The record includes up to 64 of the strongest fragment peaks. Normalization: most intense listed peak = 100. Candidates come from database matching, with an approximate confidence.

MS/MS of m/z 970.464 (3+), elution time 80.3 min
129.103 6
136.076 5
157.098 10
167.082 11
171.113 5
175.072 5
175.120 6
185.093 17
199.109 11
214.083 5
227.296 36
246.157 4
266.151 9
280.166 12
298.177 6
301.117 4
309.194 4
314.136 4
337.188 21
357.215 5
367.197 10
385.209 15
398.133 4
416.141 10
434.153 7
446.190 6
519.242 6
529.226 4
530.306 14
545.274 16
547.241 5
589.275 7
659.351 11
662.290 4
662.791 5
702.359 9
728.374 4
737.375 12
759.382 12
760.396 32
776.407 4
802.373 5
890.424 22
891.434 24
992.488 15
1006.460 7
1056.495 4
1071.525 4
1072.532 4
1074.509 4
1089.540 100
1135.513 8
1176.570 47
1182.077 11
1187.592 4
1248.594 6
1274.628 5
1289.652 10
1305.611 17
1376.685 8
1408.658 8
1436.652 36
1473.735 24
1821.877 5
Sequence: SSGSDLPPHQEIGMPSLSPTMTEGNIAR
Certainty: 0.99
PTMs: none; Formula: C121H197N35O44S2; Monoisotopic mass: 2908.3695 Da; Matched intensity: 76%; Cleavages seen: 19 of 27; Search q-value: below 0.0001; Neutral mass: 2908.370 Da; Order not shown by the fragments: G3-D5, P7-Q10, G24-I26
Ions assigned:
1089.540	y10
1176.570	y11
1436.652	b14
760.396	y7
891.434	y8
1473.735	y14
1305.611	b13
185.093	int PS
545.274	y10++
992.488	y9
385.209	int PSLS
530.306	y5
280.166	int PSL-H2O
737.375	y14++
1182.077	y22++
659.351	y6
199.109	int PT
167.082	int PS-H2O
416.141	b5-H2O
157.098	int PS-CO
1289.652	y12
702.359	int PPHQEI
1408.658	a14
1135.513	b11
1376.685	y13
589.275	int PPHQE
434.153	b5
1006.460	b10
175.120	y1
1248.594	b12
519.242	a6
298.177	int PSL
547.241	b6
171.113	int IG
175.072	b2
214.083	b3-H2O
529.226	b6-H2O
1072.532	y10-H2O iso1
1071.525	y10-H2O
728.374	y14-H2O++
246.157	y2
301.117	b4-H2O

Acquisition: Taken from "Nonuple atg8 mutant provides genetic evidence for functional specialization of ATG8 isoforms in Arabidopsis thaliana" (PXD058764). The material is from Arabidopsis thaliana. Sample details: strain: Col-0; material: seedlings, 7-day-old; extract: streptavidin pull-down of biotinylated proteins, on-bead trypsin digest. The digesting enzyme was trypsin. Acquisition: HCD on Orbitrap Exploris 480.